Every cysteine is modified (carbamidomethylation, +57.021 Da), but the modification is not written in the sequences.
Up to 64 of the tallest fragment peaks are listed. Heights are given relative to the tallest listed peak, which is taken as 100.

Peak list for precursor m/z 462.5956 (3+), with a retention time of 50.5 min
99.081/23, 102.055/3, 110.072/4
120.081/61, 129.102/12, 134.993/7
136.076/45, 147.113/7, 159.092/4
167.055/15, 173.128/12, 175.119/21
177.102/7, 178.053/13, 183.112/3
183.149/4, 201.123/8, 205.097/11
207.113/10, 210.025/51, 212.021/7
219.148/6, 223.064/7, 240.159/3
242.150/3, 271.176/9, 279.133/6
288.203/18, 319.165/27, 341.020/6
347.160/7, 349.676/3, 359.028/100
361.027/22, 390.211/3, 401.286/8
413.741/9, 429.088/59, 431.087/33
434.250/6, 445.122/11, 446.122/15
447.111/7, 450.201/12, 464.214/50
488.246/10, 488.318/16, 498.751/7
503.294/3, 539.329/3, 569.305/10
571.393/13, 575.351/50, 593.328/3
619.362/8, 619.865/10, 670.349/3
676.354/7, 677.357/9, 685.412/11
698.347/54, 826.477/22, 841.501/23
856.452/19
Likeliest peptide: SIRPDEISSIIR
Assignment confidence: 0.99
Modifications: none | Molecular formula: C59H104N18O20 | Calculated monoisotopic mass: 1384.7674 Da | Explained intensity: 21% | Backbone bonds with an ion: 8 of 11 | Protein match: ATP synthase subunit alpha (atpA, P27179) | Position in protein: 3-14 | Taxon: Synechocystis sp. | Order not shown by the fragments: S1-I2, R3-D5
Annotated peaks:
102.055	imm(E)
173.128	a2
175.119	y1
183.112	b2-H2O
201.123	b2
271.176	y2-NH3
288.203	y2
349.676	b6²⁺
401.286	y3
488.318	y4
569.305	b5
575.351	y5
593.328	y10²⁺
670.349	a6
698.347	b6

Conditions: organism=Synechocystis sp. PCC 6803 substr. GT-S. Sample details: treatment: BS3 chemical cross-linking. Protease: trypsin. Instrument for these spectra: Q Exactive HF.